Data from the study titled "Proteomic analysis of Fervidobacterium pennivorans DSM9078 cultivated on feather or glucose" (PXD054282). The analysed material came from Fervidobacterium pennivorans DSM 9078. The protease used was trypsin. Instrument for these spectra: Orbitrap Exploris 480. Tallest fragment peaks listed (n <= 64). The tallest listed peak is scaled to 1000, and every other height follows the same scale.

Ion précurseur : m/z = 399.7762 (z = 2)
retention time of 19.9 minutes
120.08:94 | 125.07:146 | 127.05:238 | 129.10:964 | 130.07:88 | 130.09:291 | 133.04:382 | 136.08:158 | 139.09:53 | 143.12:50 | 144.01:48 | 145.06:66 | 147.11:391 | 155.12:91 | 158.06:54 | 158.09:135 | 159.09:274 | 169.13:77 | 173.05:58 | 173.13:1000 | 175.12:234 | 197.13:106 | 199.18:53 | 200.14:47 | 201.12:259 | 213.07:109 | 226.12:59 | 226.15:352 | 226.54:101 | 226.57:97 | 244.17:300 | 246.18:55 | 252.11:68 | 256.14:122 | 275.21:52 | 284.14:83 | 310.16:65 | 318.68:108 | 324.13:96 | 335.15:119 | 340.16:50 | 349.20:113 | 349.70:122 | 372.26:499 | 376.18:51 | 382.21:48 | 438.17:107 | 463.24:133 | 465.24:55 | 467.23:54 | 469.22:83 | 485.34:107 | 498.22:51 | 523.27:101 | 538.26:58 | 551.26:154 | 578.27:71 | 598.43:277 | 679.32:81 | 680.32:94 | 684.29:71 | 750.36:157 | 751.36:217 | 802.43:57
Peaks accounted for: 147.11 = y1 +K, 275.21 = y2 +K, 372.26 = y3 +P, 485.34 = y4 +L, 598.43 = y5 +I, 201.12 = b2 +TV, 129.10 = y1-H2O, 130.09 = y1-NH3, 173.13 = a2
Candidate peptides: {"TVILPKK": "55%", "TVLLKPK": "30%", "another sequence or form": "15%"}
The fragments do not clearly separate these candidates.
Neutral mass: 797.538 Da